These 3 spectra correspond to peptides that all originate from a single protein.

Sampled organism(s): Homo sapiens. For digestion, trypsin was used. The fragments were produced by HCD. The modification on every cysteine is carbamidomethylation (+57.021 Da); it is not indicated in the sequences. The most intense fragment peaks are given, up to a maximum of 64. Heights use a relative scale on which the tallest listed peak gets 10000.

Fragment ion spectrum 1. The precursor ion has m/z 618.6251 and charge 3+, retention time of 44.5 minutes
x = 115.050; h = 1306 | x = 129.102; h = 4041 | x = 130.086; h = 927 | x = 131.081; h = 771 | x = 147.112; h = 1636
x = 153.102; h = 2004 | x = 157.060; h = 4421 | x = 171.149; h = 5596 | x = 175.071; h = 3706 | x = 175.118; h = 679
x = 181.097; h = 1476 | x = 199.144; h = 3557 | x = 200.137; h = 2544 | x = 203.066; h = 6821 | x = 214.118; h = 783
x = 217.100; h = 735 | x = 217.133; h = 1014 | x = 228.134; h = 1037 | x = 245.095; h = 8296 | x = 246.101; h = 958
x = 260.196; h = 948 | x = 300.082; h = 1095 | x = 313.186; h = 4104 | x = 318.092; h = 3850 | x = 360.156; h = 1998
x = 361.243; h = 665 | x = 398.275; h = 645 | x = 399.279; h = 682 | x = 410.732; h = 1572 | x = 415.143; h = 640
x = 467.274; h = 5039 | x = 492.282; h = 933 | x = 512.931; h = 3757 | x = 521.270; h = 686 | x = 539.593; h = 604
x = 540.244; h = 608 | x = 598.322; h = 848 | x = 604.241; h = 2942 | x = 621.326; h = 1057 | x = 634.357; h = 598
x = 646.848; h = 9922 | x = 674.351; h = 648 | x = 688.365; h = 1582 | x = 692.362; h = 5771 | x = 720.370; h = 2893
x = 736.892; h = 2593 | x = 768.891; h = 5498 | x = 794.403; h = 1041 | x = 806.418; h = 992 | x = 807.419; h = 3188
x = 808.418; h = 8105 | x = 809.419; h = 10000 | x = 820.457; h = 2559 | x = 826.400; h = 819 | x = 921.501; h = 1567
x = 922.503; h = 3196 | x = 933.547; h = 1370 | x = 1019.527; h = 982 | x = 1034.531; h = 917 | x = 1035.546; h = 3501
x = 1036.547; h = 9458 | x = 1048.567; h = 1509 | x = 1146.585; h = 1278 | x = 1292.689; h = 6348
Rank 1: SDDPM(+15.99)PFDIKAEMTLK
P(correct): 0.99
Identified fragments: 147.112 = y1; 260.196 = y2; 361.243 = y3; 492.282 = y4; 621.326 = y5; 692.362 = y6; 820.457 = y7; 410.732 = y7^2; 933.547 = y8; 467.274 = y8^2; 1048.567 = y9; 598.322 = y10^2; 1292.689 = y11; 646.848 = y11^2; 720.370 = y12^2; 768.891 = y13^2; 512.931 = y13^3; 826.400 = y14^2; 203.066 = b2; 318.092 = b3; 415.143 = b4; 129.102 = y1-18; 130.086 = y1-17; 674.351 = y6-18; 688.365 = y12-64^2; 736.892 = y13-64^2; 794.403 = y14-64^2; 300.082 = b3-18; 175.071 = a2; 360.156 = int PFD; 604.241 = int PM(+15.99)PFD

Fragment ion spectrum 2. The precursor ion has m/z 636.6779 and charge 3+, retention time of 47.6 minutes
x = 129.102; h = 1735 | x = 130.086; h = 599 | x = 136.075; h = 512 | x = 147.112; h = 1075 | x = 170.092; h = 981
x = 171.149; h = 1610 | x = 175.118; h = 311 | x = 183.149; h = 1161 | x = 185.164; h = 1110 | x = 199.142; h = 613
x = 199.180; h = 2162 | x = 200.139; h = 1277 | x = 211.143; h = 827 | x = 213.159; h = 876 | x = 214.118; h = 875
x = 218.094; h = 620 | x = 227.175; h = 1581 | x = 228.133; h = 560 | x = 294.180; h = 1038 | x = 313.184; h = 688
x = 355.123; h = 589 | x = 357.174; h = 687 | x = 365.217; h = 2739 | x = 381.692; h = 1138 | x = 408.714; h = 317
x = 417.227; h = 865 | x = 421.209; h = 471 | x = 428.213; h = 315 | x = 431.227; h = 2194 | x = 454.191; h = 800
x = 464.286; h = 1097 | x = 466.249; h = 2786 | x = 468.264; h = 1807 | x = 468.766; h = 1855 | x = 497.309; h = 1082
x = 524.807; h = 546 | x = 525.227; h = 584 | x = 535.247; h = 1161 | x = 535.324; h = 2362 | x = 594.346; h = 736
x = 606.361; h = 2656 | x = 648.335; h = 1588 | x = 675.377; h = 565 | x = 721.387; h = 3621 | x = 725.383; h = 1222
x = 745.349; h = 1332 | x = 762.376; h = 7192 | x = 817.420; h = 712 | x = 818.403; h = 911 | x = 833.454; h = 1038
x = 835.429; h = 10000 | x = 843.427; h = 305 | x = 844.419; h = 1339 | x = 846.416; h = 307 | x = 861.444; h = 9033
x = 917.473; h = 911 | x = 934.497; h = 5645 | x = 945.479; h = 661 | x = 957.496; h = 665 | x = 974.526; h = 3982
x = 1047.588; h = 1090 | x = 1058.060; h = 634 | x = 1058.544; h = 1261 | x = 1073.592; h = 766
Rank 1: KEYGGLNVLVNN(+0.98)AAVAFK
P(correct): 0.98
Identified fragments: 147.112 = y1; 294.180 = y2; 365.217 = y3; 464.286 = y4; 535.324 = y5; 606.361 = y6; 721.387 = y7; 835.429 = y8; 934.497 = y9; 1047.588 = y10; 421.209 = b3; 535.247 = b5; 648.335 = b6; 762.376 = b7; 381.692 = b7^2; 861.444 = b8; 431.227 = b8^2; 974.526 = b9; 1073.592 = b10; 129.102 = y1-18; 130.086 = y1-17; 818.403 = y8-17; 917.473 = y9-17; 745.349 = b7-17; 843.427 = b8-18; 844.419 = b8-17; 957.496 = b9-17; 833.454 = a8; 185.164 = int VL-28; 200.139 = int LN-28; 213.159 = int VL; 214.118 = int NV; 228.133 = int LN; 313.184 = int AAVA; 357.174 = int N(+0.98)AAV; 136.075 = Y immonium

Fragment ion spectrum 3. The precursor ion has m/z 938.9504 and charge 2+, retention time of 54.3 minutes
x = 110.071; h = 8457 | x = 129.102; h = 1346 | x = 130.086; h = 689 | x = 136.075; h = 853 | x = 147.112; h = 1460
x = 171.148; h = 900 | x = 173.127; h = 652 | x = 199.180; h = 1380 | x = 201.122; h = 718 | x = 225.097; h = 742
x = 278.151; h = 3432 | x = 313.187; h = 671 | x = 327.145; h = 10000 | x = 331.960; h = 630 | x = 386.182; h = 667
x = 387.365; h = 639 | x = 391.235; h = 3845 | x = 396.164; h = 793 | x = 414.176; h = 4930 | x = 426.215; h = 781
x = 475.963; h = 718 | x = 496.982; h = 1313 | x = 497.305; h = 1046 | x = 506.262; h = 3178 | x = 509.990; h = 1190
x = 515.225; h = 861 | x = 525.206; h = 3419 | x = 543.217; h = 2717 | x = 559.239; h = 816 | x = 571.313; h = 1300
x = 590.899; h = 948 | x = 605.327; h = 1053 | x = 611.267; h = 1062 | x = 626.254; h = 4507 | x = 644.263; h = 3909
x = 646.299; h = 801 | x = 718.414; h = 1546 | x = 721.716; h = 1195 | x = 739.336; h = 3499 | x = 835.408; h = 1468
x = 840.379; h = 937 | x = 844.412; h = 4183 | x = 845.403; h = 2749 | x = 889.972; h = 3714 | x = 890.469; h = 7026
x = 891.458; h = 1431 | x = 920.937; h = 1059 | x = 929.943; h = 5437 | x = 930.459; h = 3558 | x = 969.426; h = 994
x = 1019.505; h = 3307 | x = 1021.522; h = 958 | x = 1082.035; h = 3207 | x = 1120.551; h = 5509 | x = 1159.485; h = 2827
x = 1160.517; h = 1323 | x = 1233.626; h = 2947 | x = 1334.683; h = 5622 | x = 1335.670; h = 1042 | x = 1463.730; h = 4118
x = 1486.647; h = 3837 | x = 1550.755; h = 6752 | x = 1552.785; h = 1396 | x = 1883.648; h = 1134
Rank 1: (+42.01)-FHSETLTEGDLVDLMK
P(correct): 0.99
Identified fragments: 147.112 = y1; 278.151 = y2; 391.235 = y3; 506.262 = y4; 605.327 = y5; 718.414 = y6; 890.469 = y8; 1019.505 = y9; 1120.551 = y10; 1233.626 = y11; 1334.683 = y12; 1463.730 = y13; 1550.755 = y14; 844.412 = y15^2; 327.145 = b2; 414.176 = b3; 543.217 = b4; 644.263 = b5; 1159.485 = b10; 1486.647 = b13; 129.102 = y1-18; 130.086 = y1-17; 835.408 = y15-18^2; 396.164 = b3-18; 525.206 = b4-18; 626.254 = b5-18; 739.336 = b6-18; 840.379 = b7-18; 969.426 = b8-18; 386.182 = a3; 515.225 = a4; 929.943 = parent-18^2; 225.097 = int HS; 110.071 = H immonium

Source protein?
Carbonyl reductase [NADPH] 3 (CBR3, O75828).

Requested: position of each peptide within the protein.
KEYGGLNVLVNNAAVAFK (79-96), SDDPMPFDIKAEMTLK (97-112), FHSETLTEGDLVDLMK (158-173).

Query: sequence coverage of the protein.
50 of its 277 residues (18%).